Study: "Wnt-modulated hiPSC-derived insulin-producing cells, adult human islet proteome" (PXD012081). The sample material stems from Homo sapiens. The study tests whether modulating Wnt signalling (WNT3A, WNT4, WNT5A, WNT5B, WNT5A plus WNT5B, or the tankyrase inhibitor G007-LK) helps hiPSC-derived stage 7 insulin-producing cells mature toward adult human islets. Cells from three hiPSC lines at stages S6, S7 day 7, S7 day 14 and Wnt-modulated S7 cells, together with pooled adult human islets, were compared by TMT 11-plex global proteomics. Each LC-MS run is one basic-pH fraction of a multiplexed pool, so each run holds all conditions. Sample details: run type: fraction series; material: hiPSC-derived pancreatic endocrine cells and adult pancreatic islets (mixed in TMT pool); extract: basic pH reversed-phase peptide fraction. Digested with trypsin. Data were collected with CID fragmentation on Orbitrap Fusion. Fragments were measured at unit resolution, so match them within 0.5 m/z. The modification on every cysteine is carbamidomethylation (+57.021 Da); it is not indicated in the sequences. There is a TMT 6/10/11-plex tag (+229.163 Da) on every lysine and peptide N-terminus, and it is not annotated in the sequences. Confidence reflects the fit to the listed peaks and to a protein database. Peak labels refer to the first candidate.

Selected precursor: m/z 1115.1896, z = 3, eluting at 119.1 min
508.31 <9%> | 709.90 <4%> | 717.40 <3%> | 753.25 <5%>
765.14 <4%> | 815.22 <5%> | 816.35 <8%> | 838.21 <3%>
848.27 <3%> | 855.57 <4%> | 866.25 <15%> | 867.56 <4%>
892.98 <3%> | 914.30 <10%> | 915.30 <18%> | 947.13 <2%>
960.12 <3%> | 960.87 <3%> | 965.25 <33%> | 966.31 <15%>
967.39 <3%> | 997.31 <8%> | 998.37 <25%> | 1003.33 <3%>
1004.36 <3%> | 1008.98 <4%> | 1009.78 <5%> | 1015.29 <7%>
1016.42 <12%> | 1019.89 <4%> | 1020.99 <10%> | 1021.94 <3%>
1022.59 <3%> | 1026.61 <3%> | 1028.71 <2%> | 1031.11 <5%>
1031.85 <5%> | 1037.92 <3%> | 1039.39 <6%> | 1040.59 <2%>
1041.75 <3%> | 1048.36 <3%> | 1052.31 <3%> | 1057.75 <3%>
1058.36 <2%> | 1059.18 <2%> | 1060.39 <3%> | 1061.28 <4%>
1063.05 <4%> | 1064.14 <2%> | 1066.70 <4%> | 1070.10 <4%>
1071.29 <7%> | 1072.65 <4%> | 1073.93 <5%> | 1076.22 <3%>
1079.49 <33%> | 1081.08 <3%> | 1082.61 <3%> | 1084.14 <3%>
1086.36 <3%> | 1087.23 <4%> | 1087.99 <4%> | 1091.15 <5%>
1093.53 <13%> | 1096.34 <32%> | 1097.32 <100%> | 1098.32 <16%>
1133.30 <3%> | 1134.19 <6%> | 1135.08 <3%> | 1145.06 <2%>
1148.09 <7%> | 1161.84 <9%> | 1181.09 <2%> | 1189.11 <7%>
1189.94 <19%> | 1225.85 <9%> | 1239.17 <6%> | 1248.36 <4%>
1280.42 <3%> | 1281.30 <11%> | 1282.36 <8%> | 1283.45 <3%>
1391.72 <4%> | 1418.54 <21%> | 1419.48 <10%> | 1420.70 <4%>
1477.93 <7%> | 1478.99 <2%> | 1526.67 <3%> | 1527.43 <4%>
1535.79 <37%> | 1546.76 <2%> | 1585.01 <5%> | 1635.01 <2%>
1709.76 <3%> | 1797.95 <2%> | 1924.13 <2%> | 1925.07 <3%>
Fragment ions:
| m/z | ion |
|---|---|
| 765.14 | y(6) |
| 1020.99 | y(8) |
| 1134.19 | y(9) |
| 1281.30 | y(10) |
| 1048.36 | y(17)++ |
| 1189.94 | y(20)++ |
| 508.31 | b(2) |
| 866.25 | b(6) |
| 965.25 | b(7) |
| 1248.36 | b(10) |
| 1031.85 | b(17)++ |
| 1161.84 | b(19)++ |
| 1225.85 | b(20)++ |
| 1477.93 | b(24)++ |
| 1535.79 | b(25)++ |
| 1585.01 | b(26)++ |
| 848.27 | b(6)-H2O |
| 1096.34 | b(18)-H2O++ |
| 1418.54 | y(11) or y(25)++ |
| 966.31 | b(7) isotope |
| 1021.94 | y(8) isotope |
| 1135.08 | y(9) isotope |
| 1282.36 | y(10) isotope |
Top candidate: YDGSTIVPGEQ[+0.9840]GAEYQHFIQQCTDDVR
How sure: low, 50%
Runners-up: YDGSTIVPGEQGAEYQHFIQQCTDDVR as its M+1 isotope [very low, 35%]
The extra dalton could be deamidation or an isotope peak.
Protein's organism: Homo sapiens
Neutral mass: 3342.547 Da